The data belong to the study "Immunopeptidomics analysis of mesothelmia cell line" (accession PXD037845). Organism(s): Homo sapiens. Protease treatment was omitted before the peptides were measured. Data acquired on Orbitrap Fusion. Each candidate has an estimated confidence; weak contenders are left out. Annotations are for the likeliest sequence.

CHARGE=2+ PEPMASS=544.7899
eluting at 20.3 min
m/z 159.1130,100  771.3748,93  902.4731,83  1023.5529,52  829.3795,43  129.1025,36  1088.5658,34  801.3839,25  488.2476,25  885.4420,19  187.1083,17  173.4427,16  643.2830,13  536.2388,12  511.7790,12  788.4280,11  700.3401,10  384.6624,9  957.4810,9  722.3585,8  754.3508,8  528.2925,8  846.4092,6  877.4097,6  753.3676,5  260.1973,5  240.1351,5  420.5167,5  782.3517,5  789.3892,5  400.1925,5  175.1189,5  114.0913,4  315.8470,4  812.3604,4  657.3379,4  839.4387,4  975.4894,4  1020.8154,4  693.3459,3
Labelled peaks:
159.1130 → a2+
902.4731 → y7+
829.3795 → b7+
1088.5658 → precursor+
801.3839 → a7+
885.4420 → y7-NH3+
187.1083 → b2+
788.4280 → y6+
700.3401 → b6+
957.4810 → b8+
528.2925 → internal RNEK
260.1973 → y2+
400.1925 → internal NER
114.0913 → y1-H2O+
812.3604 → b7-NH3+
Candidate: SVNERNEKL - 99%
Precursor mass error: +2.8 ppm
Explained intensity: 52%
Protein: Dystonin (DST, Q03001)
Protein positions: 4144-4152
Species: Homo sapiens
Observed mass: 1087.565 Da